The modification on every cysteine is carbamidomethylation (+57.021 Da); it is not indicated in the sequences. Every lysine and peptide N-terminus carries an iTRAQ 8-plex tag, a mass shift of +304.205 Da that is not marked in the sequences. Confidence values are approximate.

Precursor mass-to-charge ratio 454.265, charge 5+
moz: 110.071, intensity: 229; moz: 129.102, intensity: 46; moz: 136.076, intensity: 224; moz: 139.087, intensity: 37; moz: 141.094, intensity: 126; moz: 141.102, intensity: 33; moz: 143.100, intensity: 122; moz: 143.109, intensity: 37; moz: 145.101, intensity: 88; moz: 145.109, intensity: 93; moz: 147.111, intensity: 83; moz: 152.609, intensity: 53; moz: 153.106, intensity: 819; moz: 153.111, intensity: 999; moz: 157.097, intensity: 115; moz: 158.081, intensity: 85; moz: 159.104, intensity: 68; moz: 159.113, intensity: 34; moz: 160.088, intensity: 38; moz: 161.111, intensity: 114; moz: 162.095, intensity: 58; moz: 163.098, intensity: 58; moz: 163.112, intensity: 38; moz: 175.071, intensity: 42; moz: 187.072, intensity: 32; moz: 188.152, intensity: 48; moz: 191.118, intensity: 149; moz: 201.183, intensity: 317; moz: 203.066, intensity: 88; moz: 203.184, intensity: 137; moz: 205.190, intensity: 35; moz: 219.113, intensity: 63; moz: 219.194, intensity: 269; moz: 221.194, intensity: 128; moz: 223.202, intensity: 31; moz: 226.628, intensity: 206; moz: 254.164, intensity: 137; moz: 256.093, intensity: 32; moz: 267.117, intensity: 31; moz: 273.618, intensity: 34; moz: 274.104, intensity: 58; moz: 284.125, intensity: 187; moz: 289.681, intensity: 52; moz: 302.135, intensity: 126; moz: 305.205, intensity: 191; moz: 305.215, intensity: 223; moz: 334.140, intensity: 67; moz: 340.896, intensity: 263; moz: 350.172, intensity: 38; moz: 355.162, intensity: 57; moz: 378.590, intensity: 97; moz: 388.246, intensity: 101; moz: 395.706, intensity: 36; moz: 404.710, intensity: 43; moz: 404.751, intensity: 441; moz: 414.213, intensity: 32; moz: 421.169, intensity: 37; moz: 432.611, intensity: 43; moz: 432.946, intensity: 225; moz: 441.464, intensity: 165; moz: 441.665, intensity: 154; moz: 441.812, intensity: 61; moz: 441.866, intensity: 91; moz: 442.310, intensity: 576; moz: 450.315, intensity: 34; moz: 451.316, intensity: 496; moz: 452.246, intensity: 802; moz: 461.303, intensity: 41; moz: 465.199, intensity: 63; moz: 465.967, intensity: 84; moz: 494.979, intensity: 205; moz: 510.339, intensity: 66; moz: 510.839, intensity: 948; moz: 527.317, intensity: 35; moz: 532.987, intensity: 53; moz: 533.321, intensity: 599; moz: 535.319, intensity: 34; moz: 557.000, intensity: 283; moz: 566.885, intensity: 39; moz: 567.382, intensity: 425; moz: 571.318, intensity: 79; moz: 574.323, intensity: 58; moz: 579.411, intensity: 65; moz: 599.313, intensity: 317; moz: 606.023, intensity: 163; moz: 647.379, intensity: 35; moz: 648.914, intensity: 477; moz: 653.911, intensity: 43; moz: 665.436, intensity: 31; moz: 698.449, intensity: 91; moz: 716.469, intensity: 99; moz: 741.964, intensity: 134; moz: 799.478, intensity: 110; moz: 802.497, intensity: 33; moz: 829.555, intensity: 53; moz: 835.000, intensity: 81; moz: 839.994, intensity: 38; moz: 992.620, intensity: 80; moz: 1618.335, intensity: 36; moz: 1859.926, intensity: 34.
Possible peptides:
#1 M[Oxidation]FADSVYLHKK - confident
Elemental formula: C83[13C]21H167N24[15N]3O26S
Theoretical neutral mass: 2266.2912 Da
Identified fragments:
110.071: imm. H
136.076: imm. Y
175.071: internal-DS-CO
187.072: internal-AD
191.118: internal-FA-CO
203.066: internal-DS
219.113: internal-FA
256.093: internal-ADS-H2O
274.104: internal-ADS
284.125: internal-DSV-H2O
302.135: internal-DSV
305.215: whole tag
334.140: internal-FAD
340.896: y3^3+
350.172: internal-SVY
378.590: y4^3+
414.213: internal-YLH
421.169: internal-FADS
432.946: y5^3+
441.464: p-CH4SO^5+
441.665: p-CH4SO^5+ M+1
441.866: p-CH4SO^5+ M+2
442.310: y2^2+
451.316: y1
452.246: b1
465.199: internal-DSVY
465.967: y6^3+
494.979: y7^3+
510.839: y3^2+
533.321: y8^3+
535.319: b2-CH4SO
557.000: y9^3+
567.382: y4^2+
571.318: a2
599.313: b2
606.023: y10^3+
648.914: y5^2+
698.449: y6^2+
741.964: y7^2+
799.478: y8^2+
835.000: y9^2+

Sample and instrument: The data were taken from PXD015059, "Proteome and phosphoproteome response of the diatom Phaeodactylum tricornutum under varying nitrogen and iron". The sample under study is from Phaeodactylum tricornutum. Recorded for this sample: material: cells; fraction: fraction 3. Instrument | LTQ Orbitrap Velos.